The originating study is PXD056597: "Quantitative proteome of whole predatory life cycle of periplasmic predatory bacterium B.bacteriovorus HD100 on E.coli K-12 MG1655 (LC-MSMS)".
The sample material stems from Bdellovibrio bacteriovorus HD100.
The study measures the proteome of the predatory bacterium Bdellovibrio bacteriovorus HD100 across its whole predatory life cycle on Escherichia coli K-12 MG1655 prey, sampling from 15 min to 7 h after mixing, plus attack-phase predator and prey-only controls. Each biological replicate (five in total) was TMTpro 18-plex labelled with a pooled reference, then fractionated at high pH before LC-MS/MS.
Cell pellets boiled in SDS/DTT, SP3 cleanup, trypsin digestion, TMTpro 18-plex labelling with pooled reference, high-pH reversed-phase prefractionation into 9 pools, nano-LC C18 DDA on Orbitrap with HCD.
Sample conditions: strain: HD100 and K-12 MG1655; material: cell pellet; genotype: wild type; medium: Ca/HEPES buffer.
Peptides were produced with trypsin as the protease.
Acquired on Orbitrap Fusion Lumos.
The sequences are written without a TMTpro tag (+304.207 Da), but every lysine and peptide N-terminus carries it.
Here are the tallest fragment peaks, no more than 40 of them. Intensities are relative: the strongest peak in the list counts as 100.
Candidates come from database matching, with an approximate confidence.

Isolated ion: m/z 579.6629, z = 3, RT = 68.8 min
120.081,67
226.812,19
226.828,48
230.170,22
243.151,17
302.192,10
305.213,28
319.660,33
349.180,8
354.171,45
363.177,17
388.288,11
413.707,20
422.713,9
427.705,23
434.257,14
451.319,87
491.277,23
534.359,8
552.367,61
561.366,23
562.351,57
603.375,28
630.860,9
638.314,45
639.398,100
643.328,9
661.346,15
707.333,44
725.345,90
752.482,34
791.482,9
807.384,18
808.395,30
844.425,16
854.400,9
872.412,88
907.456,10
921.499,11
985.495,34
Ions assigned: 451.319 is y1, 552.367 is y2, 639.398 is y3, 752.482 is y4, 434.257 is b1, 491.277 is b2, 638.314 is b3, 725.345 is b4, 872.412 is b5, 985.495 is b6, 534.359 is y2-H2O, 661.346 is b4-CH4SO, 707.333 is b4-H2O, 854.400 is b5-H2O, 921.499 is b6-CH4SO, 120.081 is immonium F, 305.213 is cleaved tag
Putative peptide: EGM(+15.99)SFLLSTK
Probability correct: 99%
Elemental formula: C65[13C]14H131N13[15N]4O23S
Error: -0.4 ppm
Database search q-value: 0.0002
Protein: Dihydrolipoyl dehydrogenase (lpdA, Q6MJP0)
Taxon: Bdellovibrio bacteriovorus
Order not shown by the fragments: none